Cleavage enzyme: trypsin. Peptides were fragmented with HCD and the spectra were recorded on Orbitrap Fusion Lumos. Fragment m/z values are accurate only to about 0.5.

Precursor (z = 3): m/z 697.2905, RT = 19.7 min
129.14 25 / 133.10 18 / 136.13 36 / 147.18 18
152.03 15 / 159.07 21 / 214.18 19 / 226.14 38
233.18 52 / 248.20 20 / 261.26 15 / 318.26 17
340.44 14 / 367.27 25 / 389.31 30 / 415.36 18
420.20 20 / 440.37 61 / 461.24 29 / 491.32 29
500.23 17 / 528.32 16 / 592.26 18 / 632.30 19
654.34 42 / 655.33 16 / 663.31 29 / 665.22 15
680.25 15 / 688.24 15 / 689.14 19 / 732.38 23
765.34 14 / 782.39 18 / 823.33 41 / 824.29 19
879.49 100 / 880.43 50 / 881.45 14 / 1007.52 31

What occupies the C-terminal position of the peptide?
Lysine, symbol K.

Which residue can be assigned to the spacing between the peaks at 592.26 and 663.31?
The separation is 71.05, consistent with alanine (A) at residue mass 71.04.

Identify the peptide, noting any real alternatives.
{"YC(+57.02)HMAC(+57.02)PYGAPQYNETK": "99%"}

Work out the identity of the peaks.
y7 = 879.49, y7²⁺ = 440.37, y7 M+1 = 880.43, y5 = 654.34, b6 = 823.33, imm Y = 136.13, y9 = 1007.52, b3 = 461.24, b5 = 663.31, y4 = 491.32, y1-H2O = 129.14, y2 = 248.20, b6 M+1 = 824.29, b4 = 592.26, y6 = 782.39, y1 = 147.18, y5 M+1 = 655.33, y6-NH3 = 765.34

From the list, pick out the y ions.
y1, y2, y4, y5, y6, y7 and y9.

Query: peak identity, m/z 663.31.
m/z 663.31 is identified as b5, representing the first 5 residues (YCHMA), charge 1+.

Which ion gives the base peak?
Peak at m/z 879.49, assigned y7: the last 7 residues (PQYNETK), charge 1+.

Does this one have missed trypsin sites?
It has none.